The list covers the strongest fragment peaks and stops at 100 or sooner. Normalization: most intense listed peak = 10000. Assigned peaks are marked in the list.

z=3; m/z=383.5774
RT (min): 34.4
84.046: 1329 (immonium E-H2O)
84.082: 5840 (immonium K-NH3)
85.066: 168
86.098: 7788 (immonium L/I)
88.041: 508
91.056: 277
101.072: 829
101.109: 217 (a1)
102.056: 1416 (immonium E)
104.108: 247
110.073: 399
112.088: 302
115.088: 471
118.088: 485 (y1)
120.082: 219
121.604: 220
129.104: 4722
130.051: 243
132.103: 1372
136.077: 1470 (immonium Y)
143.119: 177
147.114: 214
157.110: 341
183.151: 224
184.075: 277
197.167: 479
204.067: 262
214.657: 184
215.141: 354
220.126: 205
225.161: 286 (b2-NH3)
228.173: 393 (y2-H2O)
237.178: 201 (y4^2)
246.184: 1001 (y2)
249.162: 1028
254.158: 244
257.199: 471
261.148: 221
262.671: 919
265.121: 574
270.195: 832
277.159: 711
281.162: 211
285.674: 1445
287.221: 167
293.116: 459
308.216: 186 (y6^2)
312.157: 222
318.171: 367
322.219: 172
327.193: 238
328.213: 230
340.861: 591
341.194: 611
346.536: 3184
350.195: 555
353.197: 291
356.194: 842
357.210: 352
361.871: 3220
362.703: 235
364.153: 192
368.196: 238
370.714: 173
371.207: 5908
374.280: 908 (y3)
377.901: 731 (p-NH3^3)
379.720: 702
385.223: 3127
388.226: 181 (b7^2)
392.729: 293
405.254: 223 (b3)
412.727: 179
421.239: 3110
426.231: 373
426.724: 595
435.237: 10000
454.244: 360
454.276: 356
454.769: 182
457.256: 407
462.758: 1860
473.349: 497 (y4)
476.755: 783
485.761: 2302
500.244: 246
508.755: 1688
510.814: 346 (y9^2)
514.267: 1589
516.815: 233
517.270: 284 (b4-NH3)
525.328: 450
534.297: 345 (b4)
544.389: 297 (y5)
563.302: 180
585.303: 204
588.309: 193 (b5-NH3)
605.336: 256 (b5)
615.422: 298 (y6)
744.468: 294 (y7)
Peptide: KLYEAAVKKV
Probability correct: 99%
Alternative assignments: n/a
Molecular formula: C54H93N13O14
Calculated monoisotopic mass: 1147.6965 Da
Error: +12.1 ppm
Intensity explained: 28%
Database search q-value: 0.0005
Protein: N-alpha-acetyltransferase 25, NatB auxiliary subunit (NAA25, Q14CX7)
Location: 100-109
Species: Homo sapiens
Residues the ladder does not order: L2-Y3
Another precursor seems to contribute: RLDEARQM(ox)L (3+), giving 132.103 = y1, 270.195 = b2, 385.223 = b3, 514.267 = b4, 563.302 = y4, 585.303 = b5

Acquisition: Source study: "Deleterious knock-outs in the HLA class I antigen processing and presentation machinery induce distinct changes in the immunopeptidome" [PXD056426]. Sampled organism(s): Homo sapiens. The sample: strain: HAP1; material: cultured cells; extract: HLA class I immunopeptides (W6/32 immunoprecipitation). The peptides went into the measurement without being digested by a protease. Peptides were fragmented with HCD and the spectra were recorded on Q Exactive HF.